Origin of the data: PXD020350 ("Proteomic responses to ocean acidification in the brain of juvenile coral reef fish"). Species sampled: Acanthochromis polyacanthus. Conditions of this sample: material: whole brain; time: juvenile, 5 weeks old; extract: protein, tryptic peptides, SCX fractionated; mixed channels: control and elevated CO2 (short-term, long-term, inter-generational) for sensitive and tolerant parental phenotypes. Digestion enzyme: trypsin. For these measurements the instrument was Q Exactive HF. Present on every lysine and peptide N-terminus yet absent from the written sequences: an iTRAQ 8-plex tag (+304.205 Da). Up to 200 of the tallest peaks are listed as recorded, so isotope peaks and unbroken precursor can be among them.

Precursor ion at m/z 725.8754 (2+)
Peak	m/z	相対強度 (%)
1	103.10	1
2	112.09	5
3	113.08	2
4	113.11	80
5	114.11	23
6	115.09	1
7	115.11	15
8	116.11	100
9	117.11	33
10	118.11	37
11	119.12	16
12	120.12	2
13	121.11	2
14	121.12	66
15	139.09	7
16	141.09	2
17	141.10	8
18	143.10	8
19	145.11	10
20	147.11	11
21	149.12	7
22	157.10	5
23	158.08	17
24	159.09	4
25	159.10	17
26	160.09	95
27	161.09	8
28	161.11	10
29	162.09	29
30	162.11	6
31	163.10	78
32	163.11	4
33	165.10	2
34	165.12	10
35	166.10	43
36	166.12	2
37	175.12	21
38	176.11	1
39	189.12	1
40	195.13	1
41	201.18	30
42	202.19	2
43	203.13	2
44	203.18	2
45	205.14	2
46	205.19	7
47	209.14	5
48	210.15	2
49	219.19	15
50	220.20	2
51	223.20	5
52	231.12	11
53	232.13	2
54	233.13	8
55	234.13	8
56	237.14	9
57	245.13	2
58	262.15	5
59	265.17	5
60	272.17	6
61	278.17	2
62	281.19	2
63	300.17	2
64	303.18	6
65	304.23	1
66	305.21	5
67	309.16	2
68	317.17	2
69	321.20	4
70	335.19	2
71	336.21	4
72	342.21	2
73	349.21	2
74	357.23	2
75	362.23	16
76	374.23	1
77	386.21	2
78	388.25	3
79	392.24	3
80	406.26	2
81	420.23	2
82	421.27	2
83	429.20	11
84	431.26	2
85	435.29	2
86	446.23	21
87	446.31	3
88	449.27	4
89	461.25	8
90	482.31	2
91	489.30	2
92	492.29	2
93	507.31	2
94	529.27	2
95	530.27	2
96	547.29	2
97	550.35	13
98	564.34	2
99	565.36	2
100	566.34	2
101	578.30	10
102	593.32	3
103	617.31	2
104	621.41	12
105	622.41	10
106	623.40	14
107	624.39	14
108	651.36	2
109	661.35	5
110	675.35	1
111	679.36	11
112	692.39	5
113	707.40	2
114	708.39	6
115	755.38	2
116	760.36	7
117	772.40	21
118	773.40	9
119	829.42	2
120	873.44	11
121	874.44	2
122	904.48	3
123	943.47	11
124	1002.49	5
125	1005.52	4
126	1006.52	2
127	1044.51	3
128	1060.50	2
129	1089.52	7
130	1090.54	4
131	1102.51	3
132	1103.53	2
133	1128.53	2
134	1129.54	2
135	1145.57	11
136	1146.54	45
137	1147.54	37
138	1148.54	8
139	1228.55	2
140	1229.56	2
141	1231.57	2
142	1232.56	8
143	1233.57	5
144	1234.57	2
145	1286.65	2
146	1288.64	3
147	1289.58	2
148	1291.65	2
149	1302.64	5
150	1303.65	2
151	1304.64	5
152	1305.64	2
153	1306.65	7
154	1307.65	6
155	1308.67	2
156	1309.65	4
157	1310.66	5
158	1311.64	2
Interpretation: GSETPGATPSSR
Chance of being right: 0.99
Mods: only the fixed ones
Chemical formula: C52[13C]7H99N18[15N]O23
Theoretical neutral mass: 1449.7366 Da
Precursor mass error: -0.3 ppm
Bonds covered: 9 of 11
Neutral mass: 1449.736 Da
Stretches of unproven order: G6-A7, P9-S10
Explained peaks: imm(R-NH3) at 112.09, reporter ion at 113.11, reporter ion at 114.11, reporter ion at 115.11, reporter ion at 116.11, reporter ion at 117.11, reporter ion at 118.11, reporter ion at 119.12, reporter ion at 120.12, reporter ion at 121.11, reporter ion at 121.12, y1 at 175.12, y2-NH3 at 245.13, y2 at 262.15, tag ion at 305.21, b1 at 362.23, a2 at 421.27, y4-NH3 at 429.20, b2-H2O at 431.26, y4 at 446.23, b2 at 449.27, y5-H2O at 529.27, y5-NH3 at 530.27, y5 at 547.29, b3 at 578.30, a4 at 651.36, b4-H2O at 661.35, y7 at 675.35, b4 at 679.36, y8-NH3 at 755.38, y8 at 772.40, y8 13C at 773.40, y9 at 873.44, y9 13C at 874.44, b7 at 904.48, y10 at 1002.49, b8 at 1005.52, b8 13C at 1006.52, y11 at 1089.52